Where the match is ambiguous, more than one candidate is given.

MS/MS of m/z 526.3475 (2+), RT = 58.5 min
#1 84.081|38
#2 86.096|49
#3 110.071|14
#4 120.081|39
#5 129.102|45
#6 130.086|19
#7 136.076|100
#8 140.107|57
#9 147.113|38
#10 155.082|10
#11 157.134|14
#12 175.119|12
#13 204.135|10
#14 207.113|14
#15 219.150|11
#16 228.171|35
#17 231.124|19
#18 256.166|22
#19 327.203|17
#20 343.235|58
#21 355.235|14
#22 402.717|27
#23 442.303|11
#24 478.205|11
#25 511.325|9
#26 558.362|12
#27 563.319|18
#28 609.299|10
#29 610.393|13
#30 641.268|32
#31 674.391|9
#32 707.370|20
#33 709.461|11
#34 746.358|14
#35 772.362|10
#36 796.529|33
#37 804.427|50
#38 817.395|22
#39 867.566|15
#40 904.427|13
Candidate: K(+56.03)AAK(+56.03)VVPVK, 0.80 / (+56.03)-KAAK(+56.03)VVPVK, 0.10
The fragments leave the site open.
Protein match: Nucleolin (NCL, P19338)
Protein positions: 220-228
Protein's organism: Homo sapiens
What each peak is (top candidate):
* 147.113 = y1
* 343.235 = y3
* 442.303 = y4
* 796.529 = y7
* 867.566 = y8
* 256.166 = b2
* 327.203 = b3
* 511.325 = b4
* 610.393 = b5
* 709.461 = b6
* 355.235 = b6 2+
* 129.102 = y1-H2O
* 130.086 = y1-NH3
* 157.134 = a1
* 228.171 = a2
* 84.081 = imm K-NH3

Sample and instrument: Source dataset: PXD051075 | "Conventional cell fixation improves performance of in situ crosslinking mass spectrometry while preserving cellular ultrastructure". Species listed for the study: Escherichia coli and Homo sapiens. Sample details: strain: A549; material: cells; treatment: no fixation; dose: 1 mM labeling reagent; time: 30 min labeling; medium: Ham's F-12K with 10% FBS. Proteolysis was carried out with trypsin. These are HCD spectra acquired on Orbitrap Eclipse.